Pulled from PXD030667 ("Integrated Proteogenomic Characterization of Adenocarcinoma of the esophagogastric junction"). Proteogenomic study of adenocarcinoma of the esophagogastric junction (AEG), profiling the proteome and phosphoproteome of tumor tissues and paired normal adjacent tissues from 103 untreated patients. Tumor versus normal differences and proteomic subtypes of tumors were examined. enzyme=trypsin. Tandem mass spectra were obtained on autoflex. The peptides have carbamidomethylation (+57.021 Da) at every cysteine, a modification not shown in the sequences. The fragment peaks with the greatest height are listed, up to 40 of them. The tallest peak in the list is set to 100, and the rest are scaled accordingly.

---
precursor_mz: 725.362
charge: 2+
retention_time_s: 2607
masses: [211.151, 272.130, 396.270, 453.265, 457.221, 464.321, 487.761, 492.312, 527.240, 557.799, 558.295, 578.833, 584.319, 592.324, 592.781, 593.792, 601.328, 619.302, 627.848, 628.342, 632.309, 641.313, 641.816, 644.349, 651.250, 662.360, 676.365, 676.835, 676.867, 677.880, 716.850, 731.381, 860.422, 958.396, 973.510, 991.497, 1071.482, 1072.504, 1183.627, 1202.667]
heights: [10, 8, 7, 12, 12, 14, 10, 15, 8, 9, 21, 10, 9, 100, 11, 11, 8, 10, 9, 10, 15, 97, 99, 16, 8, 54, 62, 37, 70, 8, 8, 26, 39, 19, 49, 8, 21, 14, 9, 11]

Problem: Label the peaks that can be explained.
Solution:
mz,ion
662.360,y5
958.396,y7
1071.482,y8
592.781,y9++
641.313,y10++
676.835,y11++
492.312,b5
272.130,y2-H2O
644.349,y5-H2O
731.381,y6-H3PO4
860.422,y7-H3PO4
973.510,y8-H3PO4
527.240,y8-H2O++
1183.627,y10-H3PO4
592.324,y10-H3PO4++
632.309,y10-H2O++
627.848,y11-H3PO4++
464.321,a5
676.365,p-H3PO4++
716.850,p-NH3++
453.265,int PLLE
641.816,y10++ isotope
676.867,p-H3PO4++ isotope

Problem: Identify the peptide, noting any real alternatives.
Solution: PAPLLES[+79.9663]PFKDR, firm, 99%

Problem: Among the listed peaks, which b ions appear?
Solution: b5.

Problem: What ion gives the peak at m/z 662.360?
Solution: m/z 662.360 is due to y5, that is, the last 5 residues (PFKDR), charge 1+.

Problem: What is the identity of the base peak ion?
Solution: m/z 592.324 corresponds to y10-H3PO4++, i.e. the last 10 residues (PLLESPFKDR), charge 2+ after loss of phosphoric acid.